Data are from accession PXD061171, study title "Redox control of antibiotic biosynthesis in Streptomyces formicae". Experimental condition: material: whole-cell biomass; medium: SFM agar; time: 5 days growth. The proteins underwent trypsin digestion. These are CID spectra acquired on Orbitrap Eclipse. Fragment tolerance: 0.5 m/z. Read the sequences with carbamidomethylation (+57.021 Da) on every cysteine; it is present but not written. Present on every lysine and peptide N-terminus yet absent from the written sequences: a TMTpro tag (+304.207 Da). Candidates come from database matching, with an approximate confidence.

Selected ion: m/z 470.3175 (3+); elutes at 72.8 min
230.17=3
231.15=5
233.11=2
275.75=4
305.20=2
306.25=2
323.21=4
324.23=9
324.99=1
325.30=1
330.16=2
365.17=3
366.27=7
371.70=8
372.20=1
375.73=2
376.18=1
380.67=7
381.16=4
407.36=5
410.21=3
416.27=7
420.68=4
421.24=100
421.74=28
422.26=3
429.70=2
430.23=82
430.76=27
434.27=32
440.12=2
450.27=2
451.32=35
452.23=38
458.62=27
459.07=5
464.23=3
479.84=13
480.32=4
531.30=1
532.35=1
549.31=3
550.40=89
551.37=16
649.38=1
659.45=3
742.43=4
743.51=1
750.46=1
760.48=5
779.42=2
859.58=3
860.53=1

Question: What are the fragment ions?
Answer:
  421.24 b5-H2O²⁺
  550.40 y2
  430.23 b5²⁺
  451.32 y1
  434.27 y1-NH3
  551.37 y2 13C
  479.84 b6²⁺
  371.70 b4-H2O²⁺
  760.48 b4
  275.75 y2²⁺
  659.45 b3
  859.58 b5
  375.73 y4²⁺
  750.46 y4
  860.53 b5 13C

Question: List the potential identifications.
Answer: LIQTVVK
Match confidence: 99%

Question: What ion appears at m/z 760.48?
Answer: mz=760.48; ion=b4; description=the first 4 residues (LIQT), charge 1+